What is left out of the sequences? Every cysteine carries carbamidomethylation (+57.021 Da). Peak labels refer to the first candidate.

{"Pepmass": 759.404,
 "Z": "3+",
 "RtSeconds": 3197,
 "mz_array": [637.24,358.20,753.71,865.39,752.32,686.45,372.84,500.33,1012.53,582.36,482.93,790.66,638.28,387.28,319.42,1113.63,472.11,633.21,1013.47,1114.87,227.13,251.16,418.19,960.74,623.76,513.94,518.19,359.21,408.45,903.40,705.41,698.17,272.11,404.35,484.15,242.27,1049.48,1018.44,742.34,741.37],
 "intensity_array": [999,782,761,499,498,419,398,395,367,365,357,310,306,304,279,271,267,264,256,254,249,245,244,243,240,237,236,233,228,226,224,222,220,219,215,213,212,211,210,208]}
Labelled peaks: 387.28 = y3 | 500.33 = y4 | 637.24 = y5 | 319.42 = y5++ | 752.32 = y6 | 865.39 = y7 | 1012.53 = y8 | 1113.63 = y9 | 903.40 = y15++ | 686.45 = y17+++ | 705.41 = y18+++ | 358.20 = b3 | 418.19 = b7++ | 482.93 = b8++ | 518.19 = b9++ | 582.36 = b10++ | 633.21 = b11++ | 623.76 = b11-H2O++ | 753.71 = p-H2O+++ | 359.21 = b3 M+1 | 638.28 = y5 M+1 | 1013.47 = y8 M+1
Best candidate: YGHINLHEAQTFLDHLIVR - 0.99
Formula: C104H158N30O28 | Matched intensity: 66% | Bonds covered: 14 of 18 | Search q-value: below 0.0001 | Protein match: Uncharacterized protein YdhJ (ydhJ, O05502) | Precursor neutral mass: 2275.190 Da

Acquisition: organism=Bacillus subtilis subsp. subtilis NCIB 3610 = ATCC 6051 = DSM 10. Recorded for this sample: strain: NCIB 3610; material: pellicle biofilm cells; time: 32 h. Digestion was done with trypsin. Tandem mass spectra were obtained by HCD. The fragment scans are low resolution (about ±0.5 m/z).